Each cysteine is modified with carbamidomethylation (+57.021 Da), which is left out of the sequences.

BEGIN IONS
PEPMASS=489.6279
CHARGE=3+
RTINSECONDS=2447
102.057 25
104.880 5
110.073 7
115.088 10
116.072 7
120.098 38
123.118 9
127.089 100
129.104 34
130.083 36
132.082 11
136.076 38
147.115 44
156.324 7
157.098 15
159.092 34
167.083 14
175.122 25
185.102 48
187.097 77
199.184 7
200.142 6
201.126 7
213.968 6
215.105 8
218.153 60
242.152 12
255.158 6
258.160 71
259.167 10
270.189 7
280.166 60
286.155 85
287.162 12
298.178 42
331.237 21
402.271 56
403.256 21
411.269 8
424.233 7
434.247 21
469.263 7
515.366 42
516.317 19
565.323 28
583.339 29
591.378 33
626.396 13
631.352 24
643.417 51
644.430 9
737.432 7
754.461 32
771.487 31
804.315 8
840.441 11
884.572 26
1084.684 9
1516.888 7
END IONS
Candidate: VWPSILQQIAIAK [confident]
Calculated mass: 1465.8657 Da
Intensity explained: 50%
Backbone bonds with an ion: 10 of 12
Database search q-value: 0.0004
Protein: Serine/threonine kinase YeaG (yeaG, P0ACY5)
Protein positions: 199-211
Taxon: Escherichia coli
Precursor neutral mass: 1465.862 Da
Peaks accounted for:
m/z 129.10: y1-H2O
m/z 147.12: y1
m/z 159.09: W immonium
m/z 200.14: y2-H2O
m/z 201.13: y2-NH3
m/z 218.15: y2
m/z 258.16: a2
m/z 286.16: b2
m/z 298.18: internal PSI
m/z 331.24: y3
m/z 402.27: y4
m/z 515.37: y5
m/z 565.32: b5-H2O
m/z 583.34: b5
m/z 591.38: y11++
m/z 626.40: y6-NH3
m/z 643.42: y6
m/z 754.46: y7-NH3
m/z 771.49: y7
m/z 884.57: y8
m/z 1084.68: y10

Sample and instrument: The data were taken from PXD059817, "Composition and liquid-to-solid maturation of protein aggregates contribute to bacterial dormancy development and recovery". Species of origin: Escherichia coli. Sample conditions: material: cells; extract: insoluble protein aggregates (detergent-washed pellet). Proteins were digested with trypsin. These spectra were measured on Q Exactive HF.